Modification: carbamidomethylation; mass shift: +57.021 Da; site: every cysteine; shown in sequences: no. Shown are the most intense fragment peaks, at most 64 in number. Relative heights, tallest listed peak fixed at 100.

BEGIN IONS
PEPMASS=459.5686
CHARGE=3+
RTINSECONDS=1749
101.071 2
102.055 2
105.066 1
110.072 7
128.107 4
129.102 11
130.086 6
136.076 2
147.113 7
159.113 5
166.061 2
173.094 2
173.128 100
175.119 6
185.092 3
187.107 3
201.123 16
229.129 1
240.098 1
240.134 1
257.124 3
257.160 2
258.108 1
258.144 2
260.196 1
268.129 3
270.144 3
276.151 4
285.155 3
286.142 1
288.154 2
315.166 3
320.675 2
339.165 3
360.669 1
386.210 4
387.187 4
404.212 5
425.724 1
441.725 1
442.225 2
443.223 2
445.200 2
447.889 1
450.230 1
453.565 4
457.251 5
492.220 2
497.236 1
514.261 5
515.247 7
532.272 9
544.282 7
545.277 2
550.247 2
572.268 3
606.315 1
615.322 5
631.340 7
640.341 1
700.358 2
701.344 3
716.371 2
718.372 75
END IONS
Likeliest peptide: (+27.99)-HKTDLNHENLK
Confidence: 35%
Close rivals: none in contention
Measured neutral mass: 1375.684 Da
Marked peaks: 147.113 -> y1, 260.196 -> y2, 640.341 -> y5, 320.675 -> y5²⁺, 166.061 -> b1, 129.102 -> y1-H2O, 130.086 -> y1-NH3, 425.724 -> y7-NH3²⁺, 492.220 -> b4-H2O, 360.669 -> b6-NH3²⁺, 550.247 -> b9-H2O²⁺, 453.565 -> precursor-H2O³⁺, 102.055 -> imm. E, 110.072 -> imm. H

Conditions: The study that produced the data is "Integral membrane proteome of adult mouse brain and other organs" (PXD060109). Taxonomy: Mus musculus. Experimental condition: genotype: wild type; material: skeletal muscle; extract: integral membrane fraction (carbonate-extracted); time: adult. Peptides were generated by digestion with trypsin.